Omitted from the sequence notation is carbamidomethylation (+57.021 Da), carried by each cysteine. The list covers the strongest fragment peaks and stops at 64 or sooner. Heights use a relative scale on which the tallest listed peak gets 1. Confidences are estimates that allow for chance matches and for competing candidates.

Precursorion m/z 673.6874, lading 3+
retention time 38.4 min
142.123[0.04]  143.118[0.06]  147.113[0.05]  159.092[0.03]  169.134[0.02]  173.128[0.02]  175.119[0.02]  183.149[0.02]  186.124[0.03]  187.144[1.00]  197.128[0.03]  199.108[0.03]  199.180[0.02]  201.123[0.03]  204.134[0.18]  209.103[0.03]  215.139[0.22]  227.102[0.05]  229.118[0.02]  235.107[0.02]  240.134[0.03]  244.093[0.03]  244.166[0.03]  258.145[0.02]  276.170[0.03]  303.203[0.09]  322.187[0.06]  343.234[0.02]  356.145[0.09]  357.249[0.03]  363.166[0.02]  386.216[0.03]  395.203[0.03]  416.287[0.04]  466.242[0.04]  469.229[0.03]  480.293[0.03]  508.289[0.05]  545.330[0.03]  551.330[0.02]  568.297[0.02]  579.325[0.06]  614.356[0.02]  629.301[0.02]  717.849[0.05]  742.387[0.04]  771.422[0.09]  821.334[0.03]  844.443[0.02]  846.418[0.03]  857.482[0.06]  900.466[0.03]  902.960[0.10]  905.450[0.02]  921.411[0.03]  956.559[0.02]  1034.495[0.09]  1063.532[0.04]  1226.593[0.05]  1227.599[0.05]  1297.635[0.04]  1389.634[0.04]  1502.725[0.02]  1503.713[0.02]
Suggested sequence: TILSGIHAYYEPEELVGK (fairly high, 90%) / TILSGIHSFYEPEELVGK (very low, 10%)
Elemental formula: C93H143N21O29
Cleavages seen: 13 of 17
Taxon: Roseburia intestinalis
Labelled peaks for the leading candidate: 147.113 y1+; 204.134 y2+; 303.203 y3+; 416.287 y4+; 545.330 y5+; 771.422 y7+; 386.216 y7++; 900.466 y8+; 1063.532 y9+; 1226.593 y10+; 1297.635 y11+; 717.849 y12++; 846.418 y15++; 902.960 y16++; 215.139 b2+; 186.124 y2-H2O+; 197.128 b2-H2O+; 187.144 a2+; 173.128 int LS-CO; 199.108 int EP-CO; 201.123 int LS; 209.103 int HA; 227.102 int EP; 235.107 int AY; 240.134 int LSG-H2O; 258.145 int LSG; 322.187 int IHA; 356.145 int EPE; 395.203 int SGIH; 469.229 int PEEL; 568.297 int PEELV; 1227.599 y10+ isotope

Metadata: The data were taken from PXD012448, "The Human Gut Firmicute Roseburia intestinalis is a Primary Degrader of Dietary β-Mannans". Taxon: Roseburia intestinalis L1-82. Recorded for this sample: strain: L1-82; genome: PRJNA30005; medium: YCFA with 0.5% acetylated galactoglucomannan; time: mid-exponential phase. Digest: trypsin. Spectra were acquired by HCD fragmentation; the instrument was Q Exactive.